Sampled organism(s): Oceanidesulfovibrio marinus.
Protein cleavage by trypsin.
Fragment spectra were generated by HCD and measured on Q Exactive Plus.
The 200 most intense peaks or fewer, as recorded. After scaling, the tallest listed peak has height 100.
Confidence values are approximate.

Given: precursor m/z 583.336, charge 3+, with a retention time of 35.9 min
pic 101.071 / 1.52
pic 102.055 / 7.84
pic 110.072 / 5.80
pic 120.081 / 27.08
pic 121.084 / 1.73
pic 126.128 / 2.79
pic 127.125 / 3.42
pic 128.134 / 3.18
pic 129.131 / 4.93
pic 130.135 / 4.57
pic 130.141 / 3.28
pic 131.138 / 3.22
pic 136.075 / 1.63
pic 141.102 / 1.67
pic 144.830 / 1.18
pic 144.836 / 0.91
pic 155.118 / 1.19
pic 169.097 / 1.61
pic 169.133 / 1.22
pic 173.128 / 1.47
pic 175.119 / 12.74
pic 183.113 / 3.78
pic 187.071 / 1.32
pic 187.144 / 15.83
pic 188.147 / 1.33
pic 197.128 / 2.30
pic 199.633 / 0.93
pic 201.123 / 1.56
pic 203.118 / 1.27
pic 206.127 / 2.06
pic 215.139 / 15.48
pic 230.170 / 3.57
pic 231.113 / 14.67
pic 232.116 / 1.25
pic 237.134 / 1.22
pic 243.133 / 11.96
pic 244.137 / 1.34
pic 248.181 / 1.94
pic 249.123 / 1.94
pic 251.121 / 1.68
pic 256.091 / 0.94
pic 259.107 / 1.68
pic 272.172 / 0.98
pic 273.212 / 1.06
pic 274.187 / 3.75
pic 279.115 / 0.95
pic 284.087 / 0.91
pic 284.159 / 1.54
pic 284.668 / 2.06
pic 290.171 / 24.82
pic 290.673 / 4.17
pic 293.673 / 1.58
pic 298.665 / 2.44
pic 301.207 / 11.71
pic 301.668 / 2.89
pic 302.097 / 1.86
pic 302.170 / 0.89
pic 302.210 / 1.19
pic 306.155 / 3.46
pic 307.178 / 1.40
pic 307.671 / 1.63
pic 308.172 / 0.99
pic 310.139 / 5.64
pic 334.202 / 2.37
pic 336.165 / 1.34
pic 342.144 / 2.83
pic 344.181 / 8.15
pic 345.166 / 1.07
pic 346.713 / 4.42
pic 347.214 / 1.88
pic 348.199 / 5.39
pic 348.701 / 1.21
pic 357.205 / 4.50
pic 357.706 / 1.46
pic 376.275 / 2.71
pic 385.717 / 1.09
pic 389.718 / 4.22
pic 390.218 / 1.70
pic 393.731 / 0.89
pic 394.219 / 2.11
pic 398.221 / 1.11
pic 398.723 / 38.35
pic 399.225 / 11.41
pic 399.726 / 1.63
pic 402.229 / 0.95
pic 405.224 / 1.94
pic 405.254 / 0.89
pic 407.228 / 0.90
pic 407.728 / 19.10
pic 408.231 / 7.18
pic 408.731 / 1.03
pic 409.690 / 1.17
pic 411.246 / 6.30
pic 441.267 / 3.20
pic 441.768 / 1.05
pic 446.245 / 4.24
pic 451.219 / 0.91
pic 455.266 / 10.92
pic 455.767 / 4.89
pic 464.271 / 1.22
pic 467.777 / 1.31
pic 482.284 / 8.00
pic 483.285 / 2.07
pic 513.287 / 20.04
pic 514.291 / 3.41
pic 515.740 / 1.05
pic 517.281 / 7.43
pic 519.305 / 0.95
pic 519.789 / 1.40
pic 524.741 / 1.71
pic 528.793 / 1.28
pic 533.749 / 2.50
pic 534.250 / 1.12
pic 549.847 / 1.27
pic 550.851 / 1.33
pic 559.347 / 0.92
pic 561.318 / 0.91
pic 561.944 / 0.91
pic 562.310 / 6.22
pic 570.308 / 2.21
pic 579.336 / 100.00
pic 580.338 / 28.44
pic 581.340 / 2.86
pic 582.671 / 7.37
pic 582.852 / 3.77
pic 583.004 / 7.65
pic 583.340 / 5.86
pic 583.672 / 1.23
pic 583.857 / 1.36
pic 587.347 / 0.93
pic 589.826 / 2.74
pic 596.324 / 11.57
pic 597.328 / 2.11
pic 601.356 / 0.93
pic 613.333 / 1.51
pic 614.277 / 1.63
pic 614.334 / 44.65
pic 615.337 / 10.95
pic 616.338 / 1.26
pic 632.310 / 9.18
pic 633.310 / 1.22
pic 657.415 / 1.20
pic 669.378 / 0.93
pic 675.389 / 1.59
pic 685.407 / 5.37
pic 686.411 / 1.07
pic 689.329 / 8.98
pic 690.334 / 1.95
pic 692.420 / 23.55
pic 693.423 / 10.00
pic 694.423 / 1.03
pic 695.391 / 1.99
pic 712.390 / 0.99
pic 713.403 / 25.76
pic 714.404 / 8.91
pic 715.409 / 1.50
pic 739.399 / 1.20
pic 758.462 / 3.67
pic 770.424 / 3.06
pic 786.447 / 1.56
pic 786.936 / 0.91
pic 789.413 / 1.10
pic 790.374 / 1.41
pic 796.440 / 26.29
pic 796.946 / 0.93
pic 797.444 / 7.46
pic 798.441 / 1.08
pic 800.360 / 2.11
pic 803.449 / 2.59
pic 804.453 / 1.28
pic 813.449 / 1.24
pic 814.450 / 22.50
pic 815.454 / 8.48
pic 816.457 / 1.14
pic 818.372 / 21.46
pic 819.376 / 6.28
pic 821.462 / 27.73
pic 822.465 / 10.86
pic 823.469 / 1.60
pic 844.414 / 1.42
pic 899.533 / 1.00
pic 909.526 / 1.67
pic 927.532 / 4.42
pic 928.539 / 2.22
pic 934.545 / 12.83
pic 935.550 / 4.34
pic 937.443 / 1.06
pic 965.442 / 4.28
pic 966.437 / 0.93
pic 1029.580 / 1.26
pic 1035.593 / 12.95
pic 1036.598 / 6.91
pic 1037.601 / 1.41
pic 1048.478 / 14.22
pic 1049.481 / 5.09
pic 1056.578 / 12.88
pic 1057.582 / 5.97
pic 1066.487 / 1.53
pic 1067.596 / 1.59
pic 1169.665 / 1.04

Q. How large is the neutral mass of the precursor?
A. The m/z less the proton mass (1.00728), all multiplied by 3, is 1746.986 Da.

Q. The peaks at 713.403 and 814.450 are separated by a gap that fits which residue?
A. A residue mass of 101.048, that of threonine (T), matches the observed gap of 101.047.

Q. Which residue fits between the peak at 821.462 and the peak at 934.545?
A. Subtraction gives 113.083, which matches the residue mass of leucine or isoleucine (L/I) (113.084).

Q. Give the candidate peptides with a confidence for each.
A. (tmt)-APDTVTLELPAHVR
Chance of being right: 0.99

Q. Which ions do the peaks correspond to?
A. imm. E = 102.055, imm. H = 110.072, tag reporter = 126.128, tag reporter = 127.125, tag reporter = 128.134, tag reporter = 129.131, tag reporter = 130.135, tag reporter = 130.141, tag reporter = 131.138, internal-PA-CO = 141.102, internal-PA = 169.097, internal-TV-CO = 173.128, y1+ = 175.119, internal-TV-H2O = 183.113, internal-TL-CO = 187.144, internal-TL-CO iso1 = 188.147, internal-TL-H2O = 197.128, internal-TV = 201.123, y3++ = 206.127, internal-TL = 215.139, whole tag = 230.170, internal-HV = 237.134, internal-LE = 243.133, internal-LE iso1 = 244.137, a1+ = 273.212, y2+ = 274.187, internal-TVT-H2O = 284.159, y5++ = 290.171, y5++ iso1 = 290.673, b1+ = 301.207, internal-TVT = 302.170, internal-PAH = 306.155, internal-AHV = 308.172, internal-TLE = 344.181, y6++ = 346.713, y6++ iso1 = 347.214, y3-NH3+ = 394.219, y7-H2O++ = 402.229, internal-PAHV = 405.224, y3+ = 411.246, y4-H2O+ = 464.271, y8++ = 467.777, y4+ = 482.284, y4+ iso1 = 483.285, b3+ = 513.287, b3+ iso1 = 514.291, y5-NH3+ = 562.310, y5+ = 579.336, y5+ iso1 = 580.338, y5+ iso2 = 581.340, b4-H2O+ = 596.324, b4-H2O+ iso1 = 597.328, b4+ = 614.334, b4+ iso1 = 615.337, b4+ iso2 = 616.338, y6-NH3+ = 675.389, a5+ = 685.407, a5+ iso1 = 686.411, y6+ = 692.420, y6+ iso1 = 693.423, y6+ iso2 = 694.423, b5-H2O+ = 695.391, b5+ = 713.403, b5+ iso1 = 714.404, b5+ iso2 = 715.409, b6-H2O+ = 796.440, b6-H2O+ iso1 = 797.444, b6-H2O+ iso2 = 798.441, y7-H2O+ = 803.449, y7-H2O+ iso1 = 804.453, b6+ = 814.450, b6+ iso1 = 815.454, b6+ iso2 = 816.457, y7+ = 821.462, y7+ iso1 = 822.465, y7+ iso2 = 823.469, a7+ = 899.533, b7-H2O+ = 909.526, b7+ = 927.532, b7+ iso1 = 928.539, y8+ = 934.545, y8+ iso1 = 935.550, y9+ = 1035.593, y9+ iso1 = 1036.598, y9+ iso2 = 1037.601, b8+ = 1056.578, b8+ iso1 = 1057.582, b9+ = 1169.665

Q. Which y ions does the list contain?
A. y1, y2, y3, y4, y5, y6, y7, y8 and y9.